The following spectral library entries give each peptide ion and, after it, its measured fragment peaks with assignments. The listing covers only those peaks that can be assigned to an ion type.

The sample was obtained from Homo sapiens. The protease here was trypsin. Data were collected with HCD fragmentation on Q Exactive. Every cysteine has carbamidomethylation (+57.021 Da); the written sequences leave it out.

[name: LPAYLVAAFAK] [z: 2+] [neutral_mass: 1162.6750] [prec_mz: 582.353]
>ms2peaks
84.0817;11 <immonium K-NH3>
86.0974;100 <immonium L/I>
120.0824;9 <immonium F>
129.1037;8 <y1-H2O>
130.0875;7 <y1-NH3>
136.0771;4 <immonium Y>
141.1030;4 <PA-CO internal>
147.1147;10 <y1>
169.0994;6 <PA internal>
183.1507;5 <a2>
201.1255;2 <y2-NH3>
211.1453;3 <b2>
218.1527;2 <y2>
282.1839;1 <b3>
332.1646;3 <PAY internal>
507.2986;2 <y5>
525.8162;8 <y10++>
606.3552;4 <y6>
719.4426;4 <y7>
882.5179;7 <y8>
953.5471;6 <y9>
1050.5822;2 <y10>
Estimated confidence: 0.99

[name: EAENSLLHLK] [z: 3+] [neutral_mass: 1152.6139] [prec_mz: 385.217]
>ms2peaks
84.0454;51 <immonium E-H2O>
84.0818;19 <immonium K-NH3>
86.0975;100 <immonium L/I>
87.0559;11 <immonium N>
102.0562;51 <a1>
110.0738;25 <immonium H>
129.1036;23 <y1-H2O>
130.0872;13 <y1-NH3>
147.1149;30 <y1>
173.0937;16 <a2>
173.1307;18 <SL-CO internal>
183.0785;38 <b2-H2O>
201.0885;7 <b2>
201.1279;7 <SL internal>
202.0845;4 <NS internal>
223.1582;8 <LH-CO internal>
226.0845;11 <EN-H2O internal>
244.0954;4 <EN internal>
251.1537;37 <LH internal>
255.6766;12 <y4++>
260.2014;20 <y2>
312.2180;6 <y5++>
355.7355;9 <y6++>
364.2373;16 <LLH internal>
397.2615;28 <y3>
404.2465;9 <y7-NH3++>
412.7585;7 <y7++>
468.2724;11 <y8-H2O++>
468.7653;12 <y8-NH3++>
510.3476;43 <y4>
623.4308;11 <y5>
710.4587;13 <y6>
Estimated confidence: 0.99